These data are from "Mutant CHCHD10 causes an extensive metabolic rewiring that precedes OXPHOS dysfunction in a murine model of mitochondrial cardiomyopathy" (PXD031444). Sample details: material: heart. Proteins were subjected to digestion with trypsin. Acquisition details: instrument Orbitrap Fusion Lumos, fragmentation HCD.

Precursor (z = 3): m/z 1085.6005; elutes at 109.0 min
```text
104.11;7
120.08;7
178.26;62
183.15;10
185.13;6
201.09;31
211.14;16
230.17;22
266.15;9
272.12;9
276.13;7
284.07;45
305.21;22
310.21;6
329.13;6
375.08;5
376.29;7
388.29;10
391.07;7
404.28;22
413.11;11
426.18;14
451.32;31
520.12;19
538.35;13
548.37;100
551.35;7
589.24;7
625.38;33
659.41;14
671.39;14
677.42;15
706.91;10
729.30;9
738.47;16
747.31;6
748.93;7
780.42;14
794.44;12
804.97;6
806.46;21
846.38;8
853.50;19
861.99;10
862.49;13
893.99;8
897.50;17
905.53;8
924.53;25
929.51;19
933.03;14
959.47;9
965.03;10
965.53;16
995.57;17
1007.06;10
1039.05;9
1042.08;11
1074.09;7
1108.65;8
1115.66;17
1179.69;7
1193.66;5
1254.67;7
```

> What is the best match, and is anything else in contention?
[+304.2071]-VFQDK[+304.2071]DAM[+15.9949]LNAAFALAADISSK[+304.2071] (99%)

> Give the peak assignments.
451.32 y1, 538.35 y2, 625.38 y3, 738.47 y4, 853.50 y5, 924.53 y6, 995.57 y7, 1108.65 y8, 1179.69 y9, 404.28 b1, 551.35 b2, 794.44 b4, 671.39 b6++, 706.91 b7++, 780.42 b8++, 893.99 b10++, 929.51 b11++, 965.03 b12++, 376.29 a1, 120.08 imm. F, 305.21 cleaved tag, 965.53 b12++ M+1

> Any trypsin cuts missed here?
Cleavage did not occur after K5; the total is 1.

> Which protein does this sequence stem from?
Delta(3,5)-Delta(2,4)-dienoyl-CoA isomerase, mitochondrial (Ech1, O35459), residues 245 to 266.